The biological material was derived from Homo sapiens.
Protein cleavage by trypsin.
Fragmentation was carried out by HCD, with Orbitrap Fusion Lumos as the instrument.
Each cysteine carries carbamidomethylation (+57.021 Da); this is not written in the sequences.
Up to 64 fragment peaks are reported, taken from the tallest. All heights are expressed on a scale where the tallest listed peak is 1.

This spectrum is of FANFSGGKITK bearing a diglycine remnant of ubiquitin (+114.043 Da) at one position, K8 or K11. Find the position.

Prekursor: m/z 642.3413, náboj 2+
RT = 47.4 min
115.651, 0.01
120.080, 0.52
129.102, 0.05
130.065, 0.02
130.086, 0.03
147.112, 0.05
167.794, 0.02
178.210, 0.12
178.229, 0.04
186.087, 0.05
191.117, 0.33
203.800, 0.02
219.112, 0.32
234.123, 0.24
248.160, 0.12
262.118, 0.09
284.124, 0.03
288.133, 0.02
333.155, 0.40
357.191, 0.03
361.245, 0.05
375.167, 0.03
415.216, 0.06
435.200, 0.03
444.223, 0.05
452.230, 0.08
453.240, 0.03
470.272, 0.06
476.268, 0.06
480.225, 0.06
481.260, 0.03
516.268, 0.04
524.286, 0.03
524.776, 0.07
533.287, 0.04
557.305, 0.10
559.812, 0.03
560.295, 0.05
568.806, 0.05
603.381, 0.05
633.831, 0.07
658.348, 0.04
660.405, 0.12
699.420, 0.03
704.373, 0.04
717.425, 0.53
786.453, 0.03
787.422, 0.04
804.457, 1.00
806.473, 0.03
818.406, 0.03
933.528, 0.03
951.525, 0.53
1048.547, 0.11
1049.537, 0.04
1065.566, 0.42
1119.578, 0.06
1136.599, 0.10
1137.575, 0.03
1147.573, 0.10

K8 accounts for y1+ at 147.112, y2+ at 248.160 and y3+ at 361.245, which K11 cannot do. The site is K8, and the peptide is written FANFSGGK[+114.0429]ITK.

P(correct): 99%
Labelled peaks: 804.457 -> y7+, 717.425 -> y6+, 951.525 -> y8+, 120.080 -> imm(F), 1065.566 -> y9+, 333.155 -> b3+, 191.117 -> a2+, 219.112 -> b2+, 234.123 -> int NF-CO, 660.405 -> y5+, 248.160 -> y2+, 1048.547 -> y9-NH3+, 1136.599 -> y10+, 262.118 -> int NF, 452.230 -> a4+, 524.776 -> y9-NH3++, 633.831 -> p-NH3++, 476.268 -> y8++, 480.225 -> b4+, 470.272 -> int GGK[+114.0429]I, 361.245 -> y3+, 186.087 -> int AN, 603.381 -> y4+, 568.806 -> y10++, 129.102 -> y1-H2O+, 560.295 -> y10-NH3++, 444.223 -> int SGGK[+114.0429], 147.112 -> y1+, 533.287 -> y9++, 787.422 -> y7-NH3+, 786.453 -> y7-H2O+, 1137.575 -> b10+, 357.191 -> int GGK[+114.0429], 699.420 -> y6-H2O+, 130.086 -> y1-NH3+, 524.286 -> y9-H2O++